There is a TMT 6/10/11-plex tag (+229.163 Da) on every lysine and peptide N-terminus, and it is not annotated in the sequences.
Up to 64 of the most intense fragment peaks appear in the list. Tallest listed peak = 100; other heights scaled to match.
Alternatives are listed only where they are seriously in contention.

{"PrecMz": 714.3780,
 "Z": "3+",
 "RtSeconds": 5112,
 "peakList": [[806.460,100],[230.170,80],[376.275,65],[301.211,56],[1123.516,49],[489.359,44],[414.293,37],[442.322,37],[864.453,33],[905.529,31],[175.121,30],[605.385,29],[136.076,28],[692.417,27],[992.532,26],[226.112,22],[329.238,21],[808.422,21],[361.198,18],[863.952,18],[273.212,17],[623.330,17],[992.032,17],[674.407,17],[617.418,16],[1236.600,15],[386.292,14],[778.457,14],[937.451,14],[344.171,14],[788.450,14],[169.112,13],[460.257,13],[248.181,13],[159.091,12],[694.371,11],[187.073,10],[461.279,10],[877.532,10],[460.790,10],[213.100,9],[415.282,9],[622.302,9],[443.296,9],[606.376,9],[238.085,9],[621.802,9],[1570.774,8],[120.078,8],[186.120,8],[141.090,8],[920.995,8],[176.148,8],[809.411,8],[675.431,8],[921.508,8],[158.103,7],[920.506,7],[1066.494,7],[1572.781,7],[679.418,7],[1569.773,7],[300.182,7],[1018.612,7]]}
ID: VLYSNVLGEENAYVWR (99%)
PTMs: only the fixed ones
Calculated monoisotopic mass: 2140.1156 Da
Mass error: -1.6 ppm
Matched intensity: 50%
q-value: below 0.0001
Order not shown by the fragments: E10-N11, Y13-V14
Explained peaks:
806.460	b5
230.170	cleaved tag
1123.516	y9
442.322	b2
905.529	b6
175.121	y1
605.385	b3
136.076	imm. Y
692.417	b4
329.238	b1
361.198	y2
623.330	y4
674.407	b4-18
1236.600	y10
778.457	a5
937.451	y7
344.171	y2-17
788.450	b5-18
159.091	imm. W
694.371	y5
187.073	internal GE
877.532	a6
1066.494	y8
1018.612	b7

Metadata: Sample organism: Equus caballus. Experimental condition: strain: Warmblood; material: gluteus medius muscle; mixed groups: myofibrillar myopathy and control horses in one TMT10 set; extract: RIPA buffer protein extract, tryptic peptides. The peptides come from proteins digested with trypsin. The spectra were recorded on Q Exactive HF.